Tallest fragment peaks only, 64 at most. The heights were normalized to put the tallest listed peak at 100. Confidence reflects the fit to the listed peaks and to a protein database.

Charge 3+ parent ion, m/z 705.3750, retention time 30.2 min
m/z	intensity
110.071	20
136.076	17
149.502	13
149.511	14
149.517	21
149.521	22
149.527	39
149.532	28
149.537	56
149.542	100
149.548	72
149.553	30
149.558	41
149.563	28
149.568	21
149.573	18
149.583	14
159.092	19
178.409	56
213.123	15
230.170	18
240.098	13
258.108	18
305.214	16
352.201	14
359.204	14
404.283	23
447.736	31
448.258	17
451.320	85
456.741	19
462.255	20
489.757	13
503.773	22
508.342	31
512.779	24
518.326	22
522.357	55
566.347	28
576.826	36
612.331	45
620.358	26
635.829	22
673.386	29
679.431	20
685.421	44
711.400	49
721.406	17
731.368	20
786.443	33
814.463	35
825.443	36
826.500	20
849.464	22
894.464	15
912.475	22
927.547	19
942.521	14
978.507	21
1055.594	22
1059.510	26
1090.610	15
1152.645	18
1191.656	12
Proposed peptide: [TMTpro]-SGYVNSM[Oxidation]LQEYAK[TMTpro], probability 0.99
Modifications: a TMTpro tag on the N-terminus, oxidation on M7 and a TMTpro tag on K13
Molecular formula: C81[13C]14H150N18[15N]4O29S
Calculated monoisotopic mass: 2113.1011 Da
Precursor error: +1.0 ppm
Backbone bonds with an ion: 10 of 12
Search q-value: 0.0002
Protein's organism: Homo sapiens
Measured neutral mass: 2113.103 Da
Residues the ladder does not order: S1-Y3
Interpreted peaks: y1 451.320; y2 522.357; b4 711.400; b3 612.331; y3 685.421; b5 825.443; y4 814.463; b7 1059.510; b6 912.475; immonium Y 136.076; intact tag 305.214; b6-H2O 894.464; y5 942.521

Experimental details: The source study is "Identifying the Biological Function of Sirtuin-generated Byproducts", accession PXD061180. The sample material stems from Homo sapiens. Sample conditions: strain: HCT116; material: cell lysate; extract: soluble fraction after 48-58 °C heat gradient; multiplexed treatments: water control, O-acetyl-ADP-ribose, ADP-ribose, nicotinamide, NAD, AMP (1 mM each). Digestion: trypsin. The measurements used Orbitrap Fusion Lumos as the mass spectrometer and HCD for fragmentation.